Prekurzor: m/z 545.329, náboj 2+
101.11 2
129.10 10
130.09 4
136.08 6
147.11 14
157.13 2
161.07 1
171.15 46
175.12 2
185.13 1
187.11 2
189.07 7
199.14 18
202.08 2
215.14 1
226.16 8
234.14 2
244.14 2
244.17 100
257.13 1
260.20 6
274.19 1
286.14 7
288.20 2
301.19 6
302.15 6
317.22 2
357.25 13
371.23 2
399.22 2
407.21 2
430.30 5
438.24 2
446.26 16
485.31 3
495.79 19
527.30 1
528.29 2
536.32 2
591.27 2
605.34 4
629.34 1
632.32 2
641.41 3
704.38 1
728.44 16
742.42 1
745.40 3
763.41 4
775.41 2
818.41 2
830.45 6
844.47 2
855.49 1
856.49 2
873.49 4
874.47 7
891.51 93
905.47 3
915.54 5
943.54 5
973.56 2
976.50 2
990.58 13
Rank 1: VVYSRPQLK
Estimated probability: 0.90
Alternatives: none found
Modifications: none
Molecular formula: C50H84N14O13
Calculated mass: 1088.6342 Da
Intensity explained: 60%
Backbone bonds with an ion: 7 of 8
Source protein: Asparagine synthetase B (Celly_2289, F0RGB8)
Position in protein: 51-59
Protein's organism: Cellulophaga lytica
Order not shown by the fragments: P6-Q7
Ion assignments:
101.11 2 immonium K
129.10 10 y_1-18
130.09 4 y_1-17
136.08 6 immonium Y
147.11 14 y_1
157.13 2 n/a
161.07 1 n/a
171.15 46 a_2
175.12 2 n/a
185.13 1 n/a
187.11 2 n/a
189.07 7 n/a
199.14 18 b_2
202.08 2 n/a
215.14 1 n/a
226.16 8 n/a
234.14 2 n/a
244.14 2 internal-SR
244.17 100 n/a
257.13 1 n/a
260.20 6 y_2
274.19 1 n/a
286.14 7 n/a
288.20 2 n/a
301.19 6 n/a
302.15 6 n/a
317.22 2 n/a
357.25 13 n/a
371.23 2 y_3-17
399.22 2 n/a
407.21 2 internal-YSR
430.30 5 n/a
438.24 2 n/a
446.26 16 y_7^2
485.31 3 y_4
495.79 19 y_8^2
527.30 1 n/a
528.29 2 n/a
536.32 2 precursor-18^2
591.27 2 n/a
605.34 4 b_5
629.34 1 n/a
632.32 2 n/a
641.41 3 y_5
704.38 1 n/a
728.44 16 y_6
742.42 1 n/a
745.40 3 n/a
763.41 4 n/a
775.41 2 n/a
818.41 2 n/a
830.45 6 b_7
844.47 2 n/a
855.49 1 n/a
856.49 2 n/a
873.49 4 y_7-18
874.47 7 y_7-17
891.51 93 y_7
905.47 3 n/a
915.54 5 a_8
943.54 5 b_8
973.56 2 y_8-17
976.50 2 n/a
990.58 13 y_8

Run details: The study's record names Cellulophaga lytica and Pseudosulfitobacter pseudonitzschiae. Conditions of this sample: material: cells from agar colonies; medium: RMAR agar (1.2% agar). The digestion used trypsin. Fragment spectra were generated by HCD and measured on Orbitrap Exploris 480.